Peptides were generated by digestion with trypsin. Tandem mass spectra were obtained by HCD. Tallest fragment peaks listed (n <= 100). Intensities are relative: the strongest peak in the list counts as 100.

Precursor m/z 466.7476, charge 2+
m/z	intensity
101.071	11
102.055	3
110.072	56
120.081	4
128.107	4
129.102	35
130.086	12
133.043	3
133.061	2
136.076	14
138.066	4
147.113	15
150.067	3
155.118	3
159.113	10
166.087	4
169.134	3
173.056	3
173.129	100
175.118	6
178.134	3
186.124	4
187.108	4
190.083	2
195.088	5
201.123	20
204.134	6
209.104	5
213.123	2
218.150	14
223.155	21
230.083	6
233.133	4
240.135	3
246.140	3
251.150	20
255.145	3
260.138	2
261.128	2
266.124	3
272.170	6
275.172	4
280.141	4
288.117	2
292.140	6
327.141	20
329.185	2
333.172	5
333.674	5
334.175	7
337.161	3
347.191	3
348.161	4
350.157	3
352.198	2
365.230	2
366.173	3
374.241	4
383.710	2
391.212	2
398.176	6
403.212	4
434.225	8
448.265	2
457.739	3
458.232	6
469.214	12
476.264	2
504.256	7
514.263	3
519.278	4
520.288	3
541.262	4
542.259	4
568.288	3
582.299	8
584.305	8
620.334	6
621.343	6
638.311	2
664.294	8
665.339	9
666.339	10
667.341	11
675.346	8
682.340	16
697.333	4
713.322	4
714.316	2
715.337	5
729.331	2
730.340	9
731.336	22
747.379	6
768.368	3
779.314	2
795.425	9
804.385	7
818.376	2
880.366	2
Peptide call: HLTFSEAK
Chance of being right: 0.99
Modifications: none | Error: +4.6 ppm | Intensity explained: 35% | Cleavages seen: 7 of 7 | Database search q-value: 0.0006 | Residues whose order the peaks leave open: none
Ions assigned:
imm(E) 102.055
imm(H) 110.072
imm(F) 120.081
y1-H2O 129.102
y1-NH3 130.086
y1 147.113
y2-NH3 201.123
y4-NH3++ 209.104
y2 218.150
a2 223.155
b2 251.150
int. SEA 288.117
y3-H2O 329.185
y3 347.191
b3 352.198
y4 434.225
prec-H2O++ 457.739
prec-NH3++ 458.232
b5-H2O 568.288
y6 682.340
b6-H2O 697.333
b6 715.337
b7-H2O 768.368
y7 795.425